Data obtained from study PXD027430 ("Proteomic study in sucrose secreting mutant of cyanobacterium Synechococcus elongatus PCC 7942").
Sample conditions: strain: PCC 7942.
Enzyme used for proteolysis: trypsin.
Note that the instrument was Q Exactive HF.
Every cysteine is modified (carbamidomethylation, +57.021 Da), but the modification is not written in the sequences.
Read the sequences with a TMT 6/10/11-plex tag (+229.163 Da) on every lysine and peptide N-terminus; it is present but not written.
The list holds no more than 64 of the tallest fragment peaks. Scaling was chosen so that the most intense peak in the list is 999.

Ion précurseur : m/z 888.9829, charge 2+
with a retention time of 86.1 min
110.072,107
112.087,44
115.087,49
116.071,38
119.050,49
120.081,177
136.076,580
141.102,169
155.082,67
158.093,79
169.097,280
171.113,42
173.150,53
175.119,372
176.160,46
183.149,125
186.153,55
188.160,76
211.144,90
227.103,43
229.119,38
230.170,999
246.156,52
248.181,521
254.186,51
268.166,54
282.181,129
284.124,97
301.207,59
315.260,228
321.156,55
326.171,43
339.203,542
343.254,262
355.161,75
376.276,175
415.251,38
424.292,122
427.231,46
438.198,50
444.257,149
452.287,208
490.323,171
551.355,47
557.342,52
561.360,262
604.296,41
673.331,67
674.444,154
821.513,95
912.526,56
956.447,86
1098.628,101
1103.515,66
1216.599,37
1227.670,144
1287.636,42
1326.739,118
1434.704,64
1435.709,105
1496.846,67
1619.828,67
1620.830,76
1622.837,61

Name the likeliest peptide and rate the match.
IFAIFPGEATYYR (99%)

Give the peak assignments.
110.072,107 [unassigned]
112.087,44 [imm. R-17]
115.087,49 [unassigned]
116.071,38 [unassigned]
119.050,49 [unassigned]
120.081,177 [imm. F]
136.076,580 [imm. Y]
141.102,169 [unassigned]
155.082,67 [unassigned]
158.093,79 [y1-17]
169.097,280 [unassigned]
171.113,42 [unassigned]
173.150,53 [unassigned]
175.119,372 [y1]
176.160,46 [unassigned]
183.149,125 [unassigned]
186.153,55 [unassigned]
188.160,76 [unassigned]
211.144,90 [unassigned]
227.103,43 [unassigned]
229.119,38 [unassigned]
230.170,999 [intact tag]
246.156,52 [unassigned]
248.181,521 [unassigned]
254.186,51 [unassigned]
268.166,54 [unassigned]
282.181,129 [unassigned]
284.124,97 [int. PGE]
301.207,59 [unassigned]
315.260,228 [a1]
321.156,55 [y2-17]
326.171,43 [unassigned]
339.203,542 [unassigned]
343.254,262 [b1]
355.161,75 [int. PGEA]
376.276,175 [unassigned]
415.251,38 [unassigned]
424.292,122 [unassigned]
427.231,46 [unassigned]
438.198,50 [unassigned]
444.257,149 [unassigned]
452.287,208 [unassigned]
490.323,171 [b2]
551.355,47 [unassigned]
557.342,52 [unassigned]
561.360,262 [b3]
604.296,41 [unassigned]
673.331,67 [y5]
674.444,154 [b4]
821.513,95 [b5]
912.526,56 [unassigned]
956.447,86 [y8]
1098.628,101 [unassigned]
1103.515,66 [y9]
1216.599,37 [y10]
1227.670,144 [unassigned]
1287.636,42 [y11]
1326.739,118 [unassigned]
1434.704,64 [y12]
1435.709,105 [y12+i]
1496.846,67 [unassigned]
1619.828,67 [unassigned]
1620.830,76 [unassigned]
1622.837,61 [unassigned]